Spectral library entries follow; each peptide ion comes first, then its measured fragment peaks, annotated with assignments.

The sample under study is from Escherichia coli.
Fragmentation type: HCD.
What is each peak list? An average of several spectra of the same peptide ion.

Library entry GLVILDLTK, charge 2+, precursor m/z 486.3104
mz=69.070; int=2
mz=70.065; int=5
mz=72.081; int=69; id=V immonium
mz=74.060; int=1; id=T immonium
mz=79.021; int=2
mz=84.045; int=2
mz=84.081; int=8; id=K-NH3 immonium
mz=86.097; int=100; id=L/I immonium
mz=87.055; int=1
mz=96.393; int=6
mz=110.071; int=3
mz=117.102; int=1
mz=120.081; int=5
mz=129.102; int=13; id=y1-H2O
mz=130.086; int=5; id=y1-NH3
mz=136.076; int=3
mz=143.118; int=60; id=a2
mz=147.113; int=11; id=y1
mz=158.092; int=1
mz=169.133; int=1
mz=171.113; int=21; id=b2
mz=175.119; int=4
mz=183.112; int=1
mz=185.165; int=19
mz=187.144; int=2; id=int LT-CO
mz=197.128; int=1; id=int LT-H2O
mz=199.180; int=10; id=int IL-CO
mz=201.123; int=5
mz=215.139; int=3; id=int LT
mz=225.159; int=4
mz=227.175; int=5; id=int IL
mz=228.134; int=1
mz=230.149; int=4; id=y2-H2O
mz=248.160; int=15; id=y2
mz=261.156; int=3
mz=270.181; int=7; id=b3
mz=288.203; int=1
mz=312.154; int=2; id=int DLT-H2O
mz=330.165; int=3; id=int DLT
mz=343.162; int=1
mz=343.202; int=1
mz=343.237; int=1; id=y3-H2O
mz=361.244; int=8; id=y3
mz=425.239; int=2
mz=427.290; int=1
mz=441.271; int=3; id=int VILD
mz=443.249; int=3; id=int LDLT
mz=455.286; int=1; id=int ILDL
mz=458.260; int=1; id=y4-H2O
mz=476.271; int=8; id=y4
mz=515.330; int=2
mz=516.332; int=2
mz=589.355; int=13; id=y5
mz=702.439; int=10; id=y6
mz=743.437; int=1
mz=744.441; int=3
mz=801.506; int=3; id=y7
How sure: confident, 99%

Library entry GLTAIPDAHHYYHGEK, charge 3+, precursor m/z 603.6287
mz=129.104; int=78; id=y1-H2O
mz=130.088; int=15; id=y1-NH3
mz=143.108; int=9
mz=143.119; int=62; id=a2
mz=147.114; int=25; id=y1
mz=171.114; int=21; id=b2
mz=172.439; int=6
mz=173.094; int=20; id=int TA
mz=175.120; int=9
mz=183.150; int=12
mz=209.103; int=8; id=int AH
mz=213.161; int=8
mz=217.118; int=13
mz=228.136; int=8
mz=233.166; int=18
mz=242.188; int=13
mz=246.158; int=17
mz=254.152; int=17; id=b3-H2O
mz=261.162; int=10
mz=264.415; int=6
mz=266.125; int=7
mz=266.158; int=6
mz=272.161; int=10; id=b3
mz=297.193; int=16
mz=314.173; int=23
mz=325.189; int=25; id=b4-H2O
mz=333.182; int=11; id=y3
mz=343.198; int=14; id=b4
mz=343.289; int=6
mz=393.191; int=8
mz=438.273; int=10; id=b5-H2O
mz=467.221; int=8; id=y7²⁺
mz=504.285; int=8
mz=547.299; int=8
mz=571.267; int=26; id=y9²⁺
mz=571.809; int=11
mz=576.297; int=12
mz=605.324; int=9
mz=628.766; int=9; id=y10²⁺
mz=633.308; int=14; id=y5
mz=645.312; int=14
mz=648.341; int=10
mz=668.302; int=11; id=y11-H2O²⁺
mz=668.798; int=13; id=y11-NH3²⁺
mz=670.317; int=10; id=b12²⁺
mz=670.826; int=12; id=b12²⁺ 13C
mz=677.305; int=100; id=y11²⁺
mz=679.323; int=8
mz=683.834; int=8
mz=733.849; int=19; id=y12²⁺
mz=750.373; int=10
mz=796.363; int=14; id=y6
mz=817.456; int=8
mz=820.396; int=10
mz=866.498; int=8
mz=933.427; int=20; id=y7
mz=947.510; int=11
mz=1142.507; int=7
mz=1353.600; int=12; id=y11
How sure: confident, 99%

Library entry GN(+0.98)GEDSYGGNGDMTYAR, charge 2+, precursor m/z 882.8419
mz=127.050; int=10
mz=136.076; int=19; id=Y immonium
mz=175.119; int=25; id=y1
mz=187.071; int=20; id=int GE
mz=223.108; int=5
mz=230.077; int=10; id=b3
mz=246.156; int=25; id=y2
mz=273.087; int=6
mz=284.087; int=9
mz=295.104; int=8
mz=313.114; int=16
mz=341.109; int=16; id=b4-H2O
mz=359.119; int=13; id=b4
mz=409.220; int=23; id=y3
mz=438.126; int=9
mz=456.137; int=10; id=b5-H2O
mz=474.148; int=7; id=b5
mz=510.267; int=22; id=y4
mz=525.158; int=14
mz=543.169; int=12; id=b6-H2O
mz=641.308; int=39; id=y5
mz=678.238; int=6
mz=688.222; int=7
mz=706.234; int=7; id=b7-H2O
mz=756.335; int=10; id=y6
mz=813.356; int=41; id=y7
mz=927.398; int=12; id=y8
mz=928.388; int=18
mz=984.419; int=24; id=y9
mz=985.412; int=30; id=y9 13C
mz=1024.418; int=10; id=y10-NH3
mz=1041.442; int=84; id=y10
mz=1042.433; int=100; id=y10 13C
mz=1204.506; int=43; id=y11
mz=1205.500; int=51; id=y11 13C
mz=1291.537; int=22; id=y12
mz=1292.530; int=27; id=y12 13C
mz=1406.565; int=21; id=y13
mz=1407.558; int=24; id=y13 13C
How sure: confident, 99%

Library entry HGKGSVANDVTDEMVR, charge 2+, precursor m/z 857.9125
mz=129.102; int=20
mz=135.410; int=17
mz=151.705; int=17
mz=156.946; int=16
mz=175.119; int=41; id=y1
mz=190.692; int=14
mz=195.087; int=100; id=b2
mz=226.118; int=18
mz=305.171; int=26; id=b3-H2O
mz=315.165; int=26; id=int GSVA
mz=323.183; int=26; id=b3
mz=365.966; int=16
mz=534.269; int=69; id=y4
mz=537.444; int=18
mz=566.304; int=17; id=b6
mz=669.655; int=19
mz=760.867; int=39; id=y14²⁺
mz=789.383; int=33; id=y15²⁺
mz=789.864; int=19
mz=848.907; int=29; id=precursor-H2O²⁺
mz=849.404; int=84; id=y7
mz=866.421; int=25; id=b9
mz=1078.473; int=18; id=y9
mz=1106.264; int=18
mz=1149.523; int=56; id=y10
mz=1154.688; int=17
mz=1158.271; int=16
mz=1197.895; int=20
mz=1392.669; int=81
mz=1393.641; int=34
How sure: confident, 99%

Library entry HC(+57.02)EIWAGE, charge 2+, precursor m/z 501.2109
mz=120.081; int=11
mz=129.066; int=15
mz=129.103; int=58
mz=130.050; int=67; id=y1-H2O
mz=130.065; int=61
mz=130.086; int=7
mz=132.081; int=9
mz=132.102; int=20
mz=136.076; int=21
mz=141.066; int=10
mz=141.103; int=7
mz=143.118; int=42
mz=147.113; int=11
mz=148.061; int=100; id=y1
mz=155.093; int=14
mz=157.133; int=10
mz=158.093; int=7
mz=159.077; int=17
mz=159.092; int=50; id=W immonium
mz=170.045; int=63
mz=170.060; int=7
mz=171.113; int=33
mz=175.119; int=33
mz=183.113; int=10
mz=183.149; int=11
mz=187.071; int=40; id=y2-H2O
mz=187.087; int=15
mz=187.144; int=18
mz=197.129; int=10
mz=200.104; int=11
mz=200.139; int=11
mz=201.124; int=10
mz=205.082; int=98; id=y2
mz=211.144; int=7
mz=214.155; int=9
mz=215.139; int=10
mz=242.150; int=9
mz=276.120; int=8; id=y3
mz=281.070; int=8
mz=288.203; int=32
mz=290.081; int=21
mz=298.097; int=63; id=b2
mz=299.171; int=43
mz=313.187; int=27
mz=318.120; int=17
mz=370.210; int=12
mz=398.207; int=8
mz=403.164; int=17; id=int C(+57.02)EI
mz=409.129; int=38; id=b3-H2O
mz=427.139; int=47; id=b3
mz=483.295; int=12
mz=512.228; int=25; id=a4
mz=540.224; int=66; id=b4
mz=603.289; int=11
mz=604.291; int=21
mz=609.245; int=7
mz=668.284; int=15
mz=682.312; int=12
mz=698.311; int=15; id=a5
mz=726.302; int=26; id=b5
mz=744.408; int=40
mz=788.421; int=10
mz=797.340; int=15; id=b6
mz=854.351; int=8
How sure: confident, 99%

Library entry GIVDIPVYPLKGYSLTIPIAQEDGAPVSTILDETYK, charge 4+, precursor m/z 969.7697
mz=129.102; int=13; id=y1-H2O
mz=136.076; int=18; id=Y immonium
mz=143.118; int=36; id=a2
mz=147.113; int=10; id=y1
mz=169.134; int=49; id=int PV-CO
mz=171.113; int=41; id=b2
mz=175.119; int=8
mz=183.149; int=25
mz=197.129; int=36; id=int PV
mz=200.103; int=12; id=int AQ
mz=201.124; int=7; id=int SL
mz=215.103; int=7; id=int VD
mz=239.175; int=8
mz=242.150; int=7
mz=244.166; int=7
mz=249.160; int=8
mz=270.181; int=16; id=b3
mz=282.181; int=19; id=int PIA
mz=284.160; int=15; id=int PVS
mz=284.197; int=7
mz=286.140; int=14
mz=302.568; int=8
mz=310.176; int=8; id=y2
mz=339.239; int=7; id=int PLK
mz=367.198; int=10; id=b4-H2O
mz=385.208; int=67; id=b4
mz=399.223; int=17
mz=410.240; int=22; id=int PIAQ
mz=411.220; int=10; id=y3
mz=453.270; int=9
mz=470.297; int=27; id=a5
mz=480.282; int=9; id=b5-H2O
mz=498.292; int=36; id=b5
mz=525.341; int=7
mz=539.283; int=13; id=int PIAQE
mz=540.264; int=14; id=y4
mz=633.334; int=31; id=y11²⁺
mz=654.309; int=20; id=int PIAQED
mz=655.294; int=20; id=y5
mz=711.330; int=11
mz=754.374; int=7
mz=761.352; int=12
mz=768.377; int=34; id=y6
mz=881.460; int=15; id=y7
mz=885.499; int=7
mz=955.560; int=9
mz=974.575; int=9
mz=982.509; int=15; id=y8
mz=1005.536; int=7
mz=1024.015; int=8; id=y19²⁺
mz=1070.542; int=30
mz=1103.089; int=7
mz=1136.635; int=7
mz=1168.608; int=11; id=y10
mz=1201.660; int=14
mz=1219.673; int=10
mz=1265.662; int=100; id=y11
mz=1302.678; int=13
mz=1314.742; int=13
mz=1333.757; int=21
mz=1393.720; int=12; id=y13
mz=1415.767; int=11
mz=1508.746; int=10; id=y14
mz=1528.846; int=7
How sure: confident, 99%